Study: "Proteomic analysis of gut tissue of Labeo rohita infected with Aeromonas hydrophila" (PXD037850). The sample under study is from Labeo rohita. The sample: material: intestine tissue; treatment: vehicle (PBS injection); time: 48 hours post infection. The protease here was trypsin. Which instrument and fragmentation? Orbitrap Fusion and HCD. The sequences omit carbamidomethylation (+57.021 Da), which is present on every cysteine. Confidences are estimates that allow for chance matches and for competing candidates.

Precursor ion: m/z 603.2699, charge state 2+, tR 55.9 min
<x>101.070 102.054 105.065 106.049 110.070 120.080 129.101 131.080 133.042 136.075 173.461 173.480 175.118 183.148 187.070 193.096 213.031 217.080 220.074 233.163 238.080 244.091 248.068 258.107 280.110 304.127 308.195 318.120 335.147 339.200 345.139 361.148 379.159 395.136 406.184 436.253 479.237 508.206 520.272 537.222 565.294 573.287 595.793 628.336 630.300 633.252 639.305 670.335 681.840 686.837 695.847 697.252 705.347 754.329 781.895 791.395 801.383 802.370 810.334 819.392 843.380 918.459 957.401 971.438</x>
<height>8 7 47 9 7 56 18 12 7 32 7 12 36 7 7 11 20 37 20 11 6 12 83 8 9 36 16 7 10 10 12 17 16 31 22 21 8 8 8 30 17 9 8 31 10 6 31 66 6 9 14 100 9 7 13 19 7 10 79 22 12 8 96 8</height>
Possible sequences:
* ADGYEPPIQES | firm
Theoretical neutral mass: 1204.5248 Da | Mass error: +0.4 ppm | Share of listed intensity explained: 17% | From protein: Small ribosomal subunit protein eS1 (RPS3A, A0A498LV15) | Location: 256-266 | Taxon: Labeo rohita | Termini: one end was not made by the enzyme
Explained peaks:
ion	m/z
y1	106.049
y5	573.287
y6	670.335
b2	187.070
b3	244.091
b6	633.252
b8	843.380
b9	971.438
y2-H2O	217.080
y3-H2O	345.139
immonium Q	101.070
immonium E	102.054
immonium Y	136.075